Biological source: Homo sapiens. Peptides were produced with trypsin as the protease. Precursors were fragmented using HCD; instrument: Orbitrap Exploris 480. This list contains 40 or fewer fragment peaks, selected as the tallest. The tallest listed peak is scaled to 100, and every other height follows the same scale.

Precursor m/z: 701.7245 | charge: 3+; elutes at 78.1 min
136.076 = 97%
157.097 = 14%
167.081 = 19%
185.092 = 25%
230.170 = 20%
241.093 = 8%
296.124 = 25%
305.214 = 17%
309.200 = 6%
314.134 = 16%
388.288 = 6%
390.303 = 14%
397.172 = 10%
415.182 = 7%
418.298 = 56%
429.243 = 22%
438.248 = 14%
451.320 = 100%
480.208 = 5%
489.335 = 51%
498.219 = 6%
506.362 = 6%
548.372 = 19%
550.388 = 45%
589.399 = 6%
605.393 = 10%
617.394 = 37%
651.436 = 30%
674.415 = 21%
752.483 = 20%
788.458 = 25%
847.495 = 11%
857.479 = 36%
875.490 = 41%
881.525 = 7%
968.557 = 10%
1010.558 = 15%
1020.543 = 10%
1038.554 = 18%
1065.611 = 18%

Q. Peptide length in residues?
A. 14 residues in total.

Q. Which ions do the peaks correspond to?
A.
- 451.320: y(1) +K(tmtpro)
- 550.388: y(2) +V
- 651.436: y(3) +T
- 752.483: y(4) +T
- 881.525: y(5) +E
- 968.557: y(6) +S
- 1065.611: y(7) +P
- 418.298: b(1) +(tmtpro)-I
- 489.335: b(2) +A
- 617.394: b(3) +Q
- 674.415: b(4) +G
- 788.458: b(5) +N
- 875.490: b(6) +S
- 1038.554: b(7) +Y
- 857.479: b(6)-H2O
- 1020.543: b(7)-H2O
- 390.303: a(1)
- 589.399: a(3)
- 847.495: a(6)
- 1010.558: a(7)
- 157.097: int PS-CO
- 167.081: int PS-H2O
- 185.092: int PS
- 296.124: int PSE-H2O
- 314.134: int PSE
- 415.182: int PSET
- 136.076: imm Y
- 305.214: cleaved tag

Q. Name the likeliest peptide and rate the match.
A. (tmtpro)-IAQGNSYPSETTVK(tmtpro) (confidence 0.99)

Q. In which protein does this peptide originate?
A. Laminin subunit gamma-1 (LAMC1, P11047), residues 609 to 622.

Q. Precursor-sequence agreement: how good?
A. theoretical_mz=701.7241; error=+0.6 ppm.

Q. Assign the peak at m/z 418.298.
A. That's b(1) at m/z 418.298, in other words the first residue (I), charge 1+.